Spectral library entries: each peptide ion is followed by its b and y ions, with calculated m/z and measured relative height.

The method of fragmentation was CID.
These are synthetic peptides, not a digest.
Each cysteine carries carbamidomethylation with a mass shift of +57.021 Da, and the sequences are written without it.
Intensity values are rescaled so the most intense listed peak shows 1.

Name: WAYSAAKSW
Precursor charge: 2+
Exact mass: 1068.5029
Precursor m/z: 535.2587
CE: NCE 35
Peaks
883.431 = 0.11 y_8
865.420 = 0.12 b_8
812.394 = 1.00 y_7
778.388 = 0.09 b_7
650.293 = 0.23 b_6
649.330 = 0.52 y_6
579.256 = 0.10 b_5
562.298 = 0.21 y_5
508.219 = 0.27 b_4
491.261 = 0.47 y_4
442.219 = 0.05 y_8++
433.214 = 0.04 b_8++
421.187 = 0.30 b_3
420.224 = 0.17 y_3
406.701 = 0.10 y_7++
389.698 = 0.04 b_7++
325.169 = 0.01 y_6++
292.129 = 0.13 y_2
258.124 = 0.37 b_2
246.134 = 0.04 y_4++
205.097 = 0.07 y_1

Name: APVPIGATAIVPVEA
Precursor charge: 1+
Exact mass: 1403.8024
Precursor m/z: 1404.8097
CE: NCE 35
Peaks
1333.773 = 0.04 y_14
1315.762 = 0.25 b_14
1236.720 = 0.01 y_13
1186.719 = 0.12 b_13
1137.651 = 0.11 y_12
1087.651 = 0.03 b_12
990.598 = 1.00 b_11
927.515 = 0.01 y_10
891.530 = 0.28 b_10
778.446 = 0.07 b_9
707.409 = 0.05 b_8
606.361 = 0.06 b_7
535.324 = 0.02 b_6
478.302 = 0.02 b_5

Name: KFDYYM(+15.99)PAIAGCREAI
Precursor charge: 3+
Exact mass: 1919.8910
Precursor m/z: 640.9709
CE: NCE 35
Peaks
1216.571 = 0.01 b_10
1145.534 = 0.04 b_9
1057.546 = 0.03 y_10
1032.450 = 0.08 b_8
896.905 = 0.59 y_15++
895.405 = 1.00 b_15++
889.456 = 0.22 y_8
864.360 = 0.13 b_6
859.887 = 0.29 b_14++
823.371 = 0.02 y_14++
795.366 = 0.06 b_13++
776.372 = 0.42 y_7
765.858 = 0.01 y_13++
717.324 = 0.08 b_5
705.335 = 0.48 y_6
684.326 = 0.01 y_12++
648.313 = 0.08 y_5
608.789 = 0.67 b_10++
602.794 = 0.02 y_11++
573.270 = 0.62 b_9++
554.261 = 0.05 b_4
529.277 = 0.10 y_10++
516.728 = 0.21 b_8++
488.283 = 0.03 y_4
481.210 = 0.07 b_7++
480.750 = 0.01 y_9++
445.232 = 0.08 y_8++
432.683 = 0.08 b_6++
388.690 = 0.06 y_7++
359.166 = 0.01 b_5++
353.171 = 0.03 y_6++
203.139 = 0.01 y_2

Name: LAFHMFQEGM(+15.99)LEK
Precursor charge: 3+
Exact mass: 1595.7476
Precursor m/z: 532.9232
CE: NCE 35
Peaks
1128.506 = 0.02 y_9
1004.466 = 0.01 b_8
997.466 = 0.01 y_8
875.423 = 0.05 b_7
850.398 = 0.06 y_7
747.365 = 0.15 b_6
742.339 = 0.39 y_12++
725.828 = 0.07 b_12++
722.339 = 0.39 y_6
706.820 = 1.00 y_11++
661.307 = 0.05 b_11++
633.286 = 0.04 y_10++
604.765 = 0.04 b_10++
600.296 = 0.04 b_5
593.296 = 0.31 y_5
564.757 = 0.04 y_9++
502.737 = 0.13 b_8++
499.237 = 0.05 y_8++
469.256 = 0.03 b_4
438.215 = 0.23 b_7++
425.702 = 0.09 y_7++
389.239 = 0.04 y_3
374.186 = 0.05 b_6++
361.673 = 0.02 y_6++
332.197 = 0.02 b_3
297.152 = 0.01 y_5++
276.155 = 0.03 y_2
185.128 = 0.08 b_2

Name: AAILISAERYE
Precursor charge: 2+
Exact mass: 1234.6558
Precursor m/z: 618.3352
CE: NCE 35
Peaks
1093.589 = 0.02 y_9
1088.610 = 0.38 b_10
980.505 = 0.16 y_8
925.547 = 0.83 b_9
867.421 = 0.44 y_7
769.445 = 0.13 b_8
754.337 = 1.00 y_6
667.305 = 0.39 y_5
640.403 = 0.13 b_7
596.267 = 0.40 y_4
582.817 = 0.01 y_10++
569.366 = 0.23 b_6
547.298 = 0.07 y_9++
544.809 = 0.16 b_10++
490.756 = 0.02 y_8++
482.334 = 0.48 b_5
467.225 = 0.25 y_3
463.277 = 0.28 b_9++
369.250 = 0.39 b_4
311.124 = 0.39 y_2
256.166 = 0.16 b_3